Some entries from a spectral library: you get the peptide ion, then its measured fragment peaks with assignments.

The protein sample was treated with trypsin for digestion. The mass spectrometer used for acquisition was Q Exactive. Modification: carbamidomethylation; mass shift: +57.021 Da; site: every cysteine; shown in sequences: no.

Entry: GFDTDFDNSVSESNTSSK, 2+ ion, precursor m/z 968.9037
177.10 49 a2
189.09 12 internal TS
205.10 29 b2
217.08 31 internal DT
234.14 8 y2
263.10 9 internal FD
320.12 30 b3
321.18 29 y3
332.11 9 internal DTD
403.16 8 b4-H2O
421.17 9 b4
422.22 14 y4
518.19 11 b5-H2O
536.27 9 y5
623.30 33 y6
752.34 15 y7
839.37 100 y8
938.43 14 y9
1025.47 36 y10
1139.51 28 y11
1254.54 42 y12
1401.59 25 y13
1402.62 25
Confidence: confident

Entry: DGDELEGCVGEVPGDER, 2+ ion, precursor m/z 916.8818
173.05 9 b2
175.12 10 y1
197.13 2 internal VP
198.09 2
215.14 2 internal EL-CO
216.10 4
217.08 1 internal DE-CO
243.13 6 internal EL
245.08 10 internal DE
288.08 20 b3
302.09 2 internal GDE
304.16 53 y2
329.09 2 internal EGC-H2O
347.10 3 internal EGC
356.14 2
358.16 3 internal DEL
389.13 3 a4
399.11 10 b4-H2O
417.12 19 b4
428.16 3
466.19 2
484.20 6
485.18 2
502.21 3 a5
512.20 2 b5-H2O
530.21 6 b5
556.23 6 y5-NH3
573.26 100 y5
659.25 4 b6
672.33 21 y6
801.37 3 y7
858.39 42 y8
858.54 3
918.49 3
957.47 16 y9
958.46 10
1117.49 9 y10
1174.51 37 y11
1286.53 3 y12-NH3
1303.55 20 y12
1304.55 22 y12 isotope
1331.58 3
1416.64 6 y13
1519.71 3
Confidence: confident

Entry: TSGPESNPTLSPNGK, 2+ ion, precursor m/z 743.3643
155.08 11 internal GP
171.08 8 b2-H2O
175.12 4
199.11 9 internal PT
204.13 12 y2
212.10 5 internal NP
227.10 22 internal PE
228.10 11 b3-H2O
242.11 3 internal SGP
244.16 27
256.13 3
265.12 13
284.12 17 internal GPE
293.11 12
314.13 8 internal PES
318.18 8 y3
343.16 3 b4
353.14 9
371.15 5 internal SGPE
390.21 11
391.20 9
397.22 4 y4-H2O
398.20 13 y4-NH3
399.22 4
407.15 3
410.16 3
415.23 64 y4
416.22 16
422.16 3
428.18 4 internal PESN
454.19 4 b5-H2O
455.74 3 y9-NH3^2
461.24 4
467.18 3
502.26 57 y5
523.21 3
541.23 3 b6-H2O
575.29 8
611.80 3 y12-H2O^2
615.34 9 y6
616.33 3
620.81 8 y12^2
621.30 4
638.24 3
649.82 4
656.25 3 b7-NH3
680.36 18
716.39 4 y7
722.35 17
735.34 3
795.43 5 y8-H2O
813.44 100 y8
850.41 23
910.46 3 y9-NH3
927.49 18 y9
961.44 3
978.47 10
1014.52 19 y10
1079.52 4
1080.52 4
1143.54 4
1144.57 4
1193.56 13
1297.64 4 y13
Confidence: confident

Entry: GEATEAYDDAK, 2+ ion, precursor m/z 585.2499
155.08 7 internal AT-H2O
155.12 4
159.08 53 a2
169.06 6 b2-H2O
171.08 4
173.09 19 internal AT
175.12 6
183.11 5
187.07 100 b2
198.09 4
199.18 9
200.14 53 y2-H2O
201.09 3 internal EA
201.12 4 y2-NH3
203.10 7 internal TE-CO
213.09 5 internal TE-H2O
216.10 5
218.15 36 y2
228.13 8
231.10 6 internal TE
234.14 4
244.09 13
248.16 18
253.09 5
256.09 4
258.11 27 b3
258.88 3
270.11 3
279.10 4 internal YD
284.12 14 internal EAT-H2O
285.05 3
302.13 4 internal EAT
313.15 4
333.18 24 y3
341.15 4 b4-H2O
359.16 6 b4
394.12 8 internal YDD
444.28 7
448.20 21 y4
469.17 5
611.27 26 y5
682.30 57 y6
727.37 7
793.33 7 y7-H2O
811.35 34 y7
895.42 7
912.40 25
913.39 17
943.44 33
983.43 32 y9
Confidence: confident

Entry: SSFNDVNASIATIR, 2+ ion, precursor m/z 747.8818
171.11 17
173.13 5 internal SI-CO
175.07 6 b2
175.12 36 y1
183.11 6 internal SI-H2O
185.09 5
187.07 7
187.11 5
197.13 6 internal TI-H2O
200.14 13
201.12 17 internal SI
202.08 6 internal ND-CO
207.11 14
212.10 5
214.12 4 internal VN
215.14 4 internal TI
216.10 5
217.08 5
228.13 13
230.08 5 internal ND
242.15 12
243.13 5
246.16 11
249.12 4
262.12 16 internal FN
283.14 38
304.13 14 b3-H2O
311.14 29
311.17 8
329.14 7 internal NDV
343.16 6
353.14 14
377.14 21 internal FND
389.25 14 y3
460.29 22 y4
516.17 4
534.18 6 b5-NH3
545.30 7
551.20 6 b5
573.37 12 y5
643.37 6 y6-NH3
660.40 31 y6
689.31 4
731.44 33 y7
739.36 6 p-NH3^2
739.86 7 p-NH3^2 isotope
759.40 6
771.43 6
820.40 11
829.47 4
845.48 100 y8
885.47 5
944.55 40 y9
975.47 19
982.52 27
1018.50 6
1059.57 27 y10
1069.55 12
1070.56 13
1082.49 7
1106.52 6 b11
1173.61 31 y11
1183.54 7
1227.60 17
Confidence: confident